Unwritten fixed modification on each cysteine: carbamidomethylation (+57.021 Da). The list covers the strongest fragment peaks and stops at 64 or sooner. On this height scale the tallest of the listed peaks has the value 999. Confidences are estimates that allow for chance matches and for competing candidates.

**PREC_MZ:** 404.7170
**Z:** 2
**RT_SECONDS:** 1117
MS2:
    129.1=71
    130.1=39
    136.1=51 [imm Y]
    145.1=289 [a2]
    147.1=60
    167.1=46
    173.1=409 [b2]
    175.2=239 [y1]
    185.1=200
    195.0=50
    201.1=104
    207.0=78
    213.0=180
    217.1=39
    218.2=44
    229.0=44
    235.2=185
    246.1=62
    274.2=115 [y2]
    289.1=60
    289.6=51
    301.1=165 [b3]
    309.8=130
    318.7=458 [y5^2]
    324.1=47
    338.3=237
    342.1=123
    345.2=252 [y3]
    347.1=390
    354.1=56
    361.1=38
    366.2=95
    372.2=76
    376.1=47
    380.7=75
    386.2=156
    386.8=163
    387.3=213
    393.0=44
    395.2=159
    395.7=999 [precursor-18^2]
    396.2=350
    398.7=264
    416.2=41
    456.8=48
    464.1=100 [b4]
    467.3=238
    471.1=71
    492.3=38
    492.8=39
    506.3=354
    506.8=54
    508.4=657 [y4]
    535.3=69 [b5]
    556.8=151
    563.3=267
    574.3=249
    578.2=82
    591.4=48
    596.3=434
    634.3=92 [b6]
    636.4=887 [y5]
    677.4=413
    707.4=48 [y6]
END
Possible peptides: {"TAQYAVR": "99%"}
PTMs: none
Molecular formula: C35H57N11O11
Theoretical neutral mass: 807.4239 Da
Error: -5.5 ppm
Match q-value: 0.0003
From protein: Aminotransferase class I/classII large domain-containing protein (AB1Y20_011913, A0AB34IPU6)
Location: 26-32
Measured neutral mass: 807.419 Da
Order taken from the database: none

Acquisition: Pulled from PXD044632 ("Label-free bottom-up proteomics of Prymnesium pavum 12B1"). Sample source (organism): Prymnesium parvum. Sample conditions: strain: 12B1; material: lyophilized cell pellet; extract: tryptic peptides (urea/SDS lysate). The proteins had been digested by trypsin. Instrument and fragmentation method: Orbitrap Fusion, CID. Expect fragment mass errors of up to 0.5 m/z.